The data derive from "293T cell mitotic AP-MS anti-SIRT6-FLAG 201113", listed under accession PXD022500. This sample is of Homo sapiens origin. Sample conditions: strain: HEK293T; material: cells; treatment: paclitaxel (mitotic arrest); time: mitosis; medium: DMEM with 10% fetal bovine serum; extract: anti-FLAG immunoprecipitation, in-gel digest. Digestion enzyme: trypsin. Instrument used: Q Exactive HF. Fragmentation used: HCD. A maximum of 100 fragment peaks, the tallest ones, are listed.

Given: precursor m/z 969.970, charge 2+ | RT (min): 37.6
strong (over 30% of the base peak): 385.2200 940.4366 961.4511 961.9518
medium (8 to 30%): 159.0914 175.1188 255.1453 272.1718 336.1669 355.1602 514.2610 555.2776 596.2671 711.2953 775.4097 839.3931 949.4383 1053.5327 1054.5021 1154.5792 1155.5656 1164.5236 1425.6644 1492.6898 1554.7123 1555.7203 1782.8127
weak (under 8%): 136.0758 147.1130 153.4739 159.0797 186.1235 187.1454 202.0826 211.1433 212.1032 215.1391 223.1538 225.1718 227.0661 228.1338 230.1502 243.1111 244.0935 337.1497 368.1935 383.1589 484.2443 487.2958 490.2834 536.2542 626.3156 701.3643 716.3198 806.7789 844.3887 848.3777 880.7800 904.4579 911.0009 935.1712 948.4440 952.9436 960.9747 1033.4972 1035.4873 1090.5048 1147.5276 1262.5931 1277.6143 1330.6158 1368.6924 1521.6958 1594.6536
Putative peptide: RLDEYTQEEID[Carbamidomethyl]AFPR
Confidence in the match: 0.90
Competing matches: none close
PTMs: carbamidomethylation on D11 | Chemical formula: C84H127N23O30 | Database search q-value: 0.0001 | From protein: Large ribosomal subunit protein uL13m (MRPL13, Q9BYD1) | Precursor neutral mass: 1937.925 Da
Matched peaks: imm Y at 136.08 | y1 at 175.12 | y2-17 at 255.15 | y2 at 272.17 | b3-17 at 368.19 | b3 at 385.22 | y4 at 490.28 | b4 at 514.26 | b11-18^2 at 716.32 | y6 at 775.41 | y7 at 904.46 | precursor-18^2 at 960.97 | precursor-17^2 at 961.45 | precursor-17^2 isotope at 961.95 | y8 at 1033.50 | b8 at 1035.49 | b9 at 1164.52 | y10 at 1262.59 | b10 at 1277.61 | y11 at 1425.66 | y12 at 1554.71 | y12 isotope at 1555.72 | y14 at 1782.81